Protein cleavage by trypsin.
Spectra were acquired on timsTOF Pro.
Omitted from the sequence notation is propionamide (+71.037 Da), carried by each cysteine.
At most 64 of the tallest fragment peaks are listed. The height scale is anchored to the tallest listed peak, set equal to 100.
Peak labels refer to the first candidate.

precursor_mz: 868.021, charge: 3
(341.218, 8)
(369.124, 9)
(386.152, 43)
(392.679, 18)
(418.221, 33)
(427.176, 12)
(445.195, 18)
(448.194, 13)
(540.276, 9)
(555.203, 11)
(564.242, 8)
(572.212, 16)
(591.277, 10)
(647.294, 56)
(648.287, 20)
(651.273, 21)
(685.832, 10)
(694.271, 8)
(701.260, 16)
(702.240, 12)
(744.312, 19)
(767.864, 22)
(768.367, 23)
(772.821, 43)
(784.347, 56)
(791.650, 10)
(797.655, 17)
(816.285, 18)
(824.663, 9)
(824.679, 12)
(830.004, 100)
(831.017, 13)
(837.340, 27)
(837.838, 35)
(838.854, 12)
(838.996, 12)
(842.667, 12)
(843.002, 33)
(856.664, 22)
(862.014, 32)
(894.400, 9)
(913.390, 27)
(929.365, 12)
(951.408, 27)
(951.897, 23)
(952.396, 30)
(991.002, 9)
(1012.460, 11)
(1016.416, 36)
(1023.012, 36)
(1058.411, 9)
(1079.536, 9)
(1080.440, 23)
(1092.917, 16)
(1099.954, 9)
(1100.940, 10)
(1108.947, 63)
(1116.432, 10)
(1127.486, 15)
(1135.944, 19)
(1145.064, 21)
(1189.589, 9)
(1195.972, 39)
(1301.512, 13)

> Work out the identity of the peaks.
418.221: y3 +GWR, 647.294: y6 +GGD, 784.347: y7 +H, 392.679: y7++, 913.390: y8 +E, 1012.460: y9 +V, 1127.486: y10 +D, 564.242: y10++, 651.273: y11++ +C, 744.312: y12++ +W, 772.821: y13++ +G, 837.340: y14++ +E, 951.408: y16++ +DL, 1080.440: y18++ +EE, 1108.947: y19++ +G, 1195.972: y20++ +C, 797.655: y20+++, 830.004: y21+++ +P, 386.152: b3 +NPC, 572.212: b5 +GE, 701.260: b6 +E, 816.285: b7 +D, 929.365: b8 +L, 1058.411: b9 +E, 1301.512: b11 +GW, 1092.917: b19++, 448.194: y8-H2O++, 1099.954: y19-H2O++, 369.124: b3-NH3, 862.014: precursor-H2O+++, 702.240: internal-PCGEED, 837.838: y14++ 13C

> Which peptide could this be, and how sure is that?
NPCGEEDLEGWCDVEHGGDGWR
Reliability: firm, 98%